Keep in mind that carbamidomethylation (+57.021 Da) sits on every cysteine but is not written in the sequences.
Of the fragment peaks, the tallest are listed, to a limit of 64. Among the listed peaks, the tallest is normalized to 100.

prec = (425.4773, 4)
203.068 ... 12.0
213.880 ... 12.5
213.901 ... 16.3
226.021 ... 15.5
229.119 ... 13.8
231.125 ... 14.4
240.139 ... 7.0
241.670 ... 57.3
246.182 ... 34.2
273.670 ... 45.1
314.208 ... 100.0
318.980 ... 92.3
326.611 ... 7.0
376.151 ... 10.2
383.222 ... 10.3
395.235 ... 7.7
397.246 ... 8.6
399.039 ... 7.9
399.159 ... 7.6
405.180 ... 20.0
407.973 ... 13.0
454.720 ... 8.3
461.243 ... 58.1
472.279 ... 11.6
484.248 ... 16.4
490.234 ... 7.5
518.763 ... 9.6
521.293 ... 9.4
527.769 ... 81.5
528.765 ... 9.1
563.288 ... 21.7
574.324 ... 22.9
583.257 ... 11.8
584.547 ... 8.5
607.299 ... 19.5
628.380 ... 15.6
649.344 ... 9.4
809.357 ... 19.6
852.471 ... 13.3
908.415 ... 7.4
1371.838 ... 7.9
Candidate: IK[+72.0211]M[+15.9949]IASDSHRPEVK
Certainty: likely
Neutral mass: 1697.880 Da
Annotated peaks:
203.068  internal SD
229.119  internal EV
231.125  b3²⁺
246.182  y2
314.208  b2
383.222  y6²⁺
397.246  b3-CH4SO
461.243  b3
472.279  y4
484.248  y8²⁺
518.763  y9-H2O²⁺
527.769  y9²⁺
563.288  y10²⁺
574.324  b4
628.380  y5
852.471  y7

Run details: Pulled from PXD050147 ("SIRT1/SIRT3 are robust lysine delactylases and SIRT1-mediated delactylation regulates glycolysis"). The sample was obtained from Homo sapiens. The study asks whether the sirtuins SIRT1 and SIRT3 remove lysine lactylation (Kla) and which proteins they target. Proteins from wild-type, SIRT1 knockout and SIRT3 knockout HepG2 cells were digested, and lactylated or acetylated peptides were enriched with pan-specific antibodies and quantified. Experimental condition: strain: HepG2; material: cells; health: hepatoblastoma; genotype: SIRT1 knockout; extract: lysine lactylation peptide enrichment (pan anti-Kla). Digest: trypsin. Run on Q Exactive HF, fragmented with HCD.